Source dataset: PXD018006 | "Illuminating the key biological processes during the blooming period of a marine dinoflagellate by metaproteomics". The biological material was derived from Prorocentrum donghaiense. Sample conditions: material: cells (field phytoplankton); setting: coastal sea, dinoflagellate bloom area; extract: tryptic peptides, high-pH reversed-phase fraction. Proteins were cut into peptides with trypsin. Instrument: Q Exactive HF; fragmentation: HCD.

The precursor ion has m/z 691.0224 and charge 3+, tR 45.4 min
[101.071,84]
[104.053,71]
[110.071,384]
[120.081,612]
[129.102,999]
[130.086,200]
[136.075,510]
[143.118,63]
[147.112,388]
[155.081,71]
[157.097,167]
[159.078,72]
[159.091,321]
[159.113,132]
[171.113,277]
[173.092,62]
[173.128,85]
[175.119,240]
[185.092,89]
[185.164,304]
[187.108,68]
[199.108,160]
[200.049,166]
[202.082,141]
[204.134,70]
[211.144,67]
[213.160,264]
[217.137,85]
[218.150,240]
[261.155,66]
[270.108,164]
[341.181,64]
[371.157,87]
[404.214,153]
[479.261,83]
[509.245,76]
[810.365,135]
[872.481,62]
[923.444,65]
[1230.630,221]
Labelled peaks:
mz,ion
147.112,y1 +K
218.150,y2 +A
404.214,y4 +GE
810.365,y8
923.444,y9 +L
1230.630,y12 +PPL
199.108,b2 +TP
371.157,b4 +GD
129.102,y1-H2O
130.086,y1-NH3
171.113,a2
270.108,int. PGD
120.081,F immonium
159.091,W immonium
Peptide call: TPGDVGWKPPLLSGFDGEAK
Confidence: highly likely
Other contenders: -
Elemental formula: C95H143N23O29
Monoisotopic mass: 2070.0422 Da
Precursor error: +1.5 ppm
Matched intensity: 53%
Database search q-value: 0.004
Precursor neutral mass: 2070.045 Da
Stretches of unproven order: T1-P2, G3-D4, V5-K8, P9-L11, S13-D16, G17-E18